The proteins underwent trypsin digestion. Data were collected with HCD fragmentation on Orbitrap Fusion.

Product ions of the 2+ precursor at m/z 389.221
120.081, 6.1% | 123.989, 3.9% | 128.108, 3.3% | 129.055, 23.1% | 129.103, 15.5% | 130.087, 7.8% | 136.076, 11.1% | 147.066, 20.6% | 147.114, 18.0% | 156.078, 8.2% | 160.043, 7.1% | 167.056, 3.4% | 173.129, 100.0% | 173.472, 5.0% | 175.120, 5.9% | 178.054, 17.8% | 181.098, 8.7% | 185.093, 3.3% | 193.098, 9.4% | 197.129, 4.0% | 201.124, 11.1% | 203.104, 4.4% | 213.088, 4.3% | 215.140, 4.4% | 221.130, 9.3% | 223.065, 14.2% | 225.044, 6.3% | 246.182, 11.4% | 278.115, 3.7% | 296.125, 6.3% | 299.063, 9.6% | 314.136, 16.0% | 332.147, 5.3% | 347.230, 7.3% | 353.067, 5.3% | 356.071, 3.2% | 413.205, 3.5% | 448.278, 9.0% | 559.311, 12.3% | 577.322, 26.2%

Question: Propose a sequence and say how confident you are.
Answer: SLETTVK
Confidence: 99%

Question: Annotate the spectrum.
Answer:
  129.103 y1-H2O
  130.087 y1-NH3
  147.114 y1
  173.129 a2
  185.093 internal TT-H2O
  201.124 b2
  203.104 internal TT
  246.182 y2
  314.136 internal ETT-H2O
  332.147 internal ETT
  347.230 y3
  413.205 b4-H2O
  448.278 y4
  559.311 y5-H2O
  577.322 y5

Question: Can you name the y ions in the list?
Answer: y1, y2, y3, y4 and y5.